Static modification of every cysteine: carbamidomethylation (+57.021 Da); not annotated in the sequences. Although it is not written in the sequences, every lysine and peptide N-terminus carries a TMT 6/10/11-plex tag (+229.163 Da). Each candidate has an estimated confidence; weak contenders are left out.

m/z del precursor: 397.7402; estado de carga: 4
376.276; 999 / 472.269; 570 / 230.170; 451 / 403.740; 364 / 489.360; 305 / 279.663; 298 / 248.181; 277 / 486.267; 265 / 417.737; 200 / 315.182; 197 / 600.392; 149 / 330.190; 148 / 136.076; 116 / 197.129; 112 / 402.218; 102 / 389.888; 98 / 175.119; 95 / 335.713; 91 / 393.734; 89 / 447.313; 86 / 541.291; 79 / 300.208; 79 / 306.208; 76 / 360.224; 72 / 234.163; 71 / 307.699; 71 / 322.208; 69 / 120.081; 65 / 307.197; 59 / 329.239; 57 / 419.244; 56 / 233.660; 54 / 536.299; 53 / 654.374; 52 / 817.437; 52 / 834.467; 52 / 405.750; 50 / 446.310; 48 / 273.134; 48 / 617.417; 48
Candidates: {"GDRIYHQLK": "99%"}
Calculated mass: 1586.9299 Da
Cleavages seen: 6 of 8
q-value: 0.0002
Protein's organism: Homo sapiens
Residues whose order the peaks leave open: G1-D2, I4-Y5
Interpreted peaks: 376.276 = y(1), 230.170 = cleaved tag, 489.360 = y(2), 279.663 = b(3)²⁺, 486.267 = b(6)²⁺, 417.737 = b(5)²⁺, 600.392 = y(3)-NH3, 136.076 = Y immonium, 402.218 = b(2), 541.291 = b(3)-NH3, 654.374 = b(4)-NH3, 817.437 = b(5)-NH3, 834.467 = b(5), 617.417 = y(3)

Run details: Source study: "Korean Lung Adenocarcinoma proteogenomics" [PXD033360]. The sample is from Homo sapiens. Experimental condition: material: lung tissue; clinical group: never-smoker lung adenocarcinoma without EGFR or ALK alteration; extract: tryptic peptides, high-pH reversed-phase fraction, global proteome; fraction: 24. enzyme=trypsin. Instrument and fragmentation method: Q Exactive, HCD.